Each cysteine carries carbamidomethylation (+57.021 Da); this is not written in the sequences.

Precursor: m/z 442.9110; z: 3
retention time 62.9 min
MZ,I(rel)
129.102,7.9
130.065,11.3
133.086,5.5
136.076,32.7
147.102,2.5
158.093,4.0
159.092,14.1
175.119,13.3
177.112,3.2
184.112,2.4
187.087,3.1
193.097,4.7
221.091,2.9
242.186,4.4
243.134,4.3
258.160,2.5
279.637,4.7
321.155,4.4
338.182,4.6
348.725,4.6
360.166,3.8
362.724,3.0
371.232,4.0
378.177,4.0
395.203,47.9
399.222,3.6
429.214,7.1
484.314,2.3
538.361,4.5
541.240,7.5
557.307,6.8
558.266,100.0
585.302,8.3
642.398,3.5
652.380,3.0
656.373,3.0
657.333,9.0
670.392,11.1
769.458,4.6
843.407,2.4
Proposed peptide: LKLEWVYGYR, probability 0.99
Molecular formula: C65H95N15O15
Theoretical neutral mass: 1325.7132 Da
Error: -1.5 ppm
Matched intensity: 81%
Bonds covered: 7 of 9
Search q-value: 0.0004
Residues the ladder does not order: L1-K2, L3-E4
Assignments:
| m/z | ion |
|---|---|
| 136.076 | immonium Y |
| 158.093 | y1-NH3 |
| 159.092 | immonium W |
| 175.119 | y1 |
| 193.097 | internal YG-CO |
| 221.091 | internal YG |
| 242.186 | b2 |
| 243.134 | internal LE |
| 279.637 | y4²⁺ |
| 321.155 | y2-NH3 |
| 338.182 | y2 |
| 378.177 | y3-NH3 |
| 395.203 | y3 |
| 429.214 | internal LEW |
| 484.314 | b4 |
| 541.240 | y4-NH3 |
| 557.307 | internal KLEW |
| 558.266 | y4 |
| 642.398 | a5 |
| 652.380 | b5-H2O |
| 657.333 | y5 |
| 670.392 | b5 |
| 769.458 | b6 |
| 843.407 | y6 |

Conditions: Organism: Mus musculus. Sample details: strain: Neuro2A; material: cells; genotype: BioID-EML1 wild type; treatment: biotin; dose: 0.05 mM; extract: streptavidin pull-down of biotinylated proteins. enzyme=trypsin. Instrument: Q Exactive, HCD.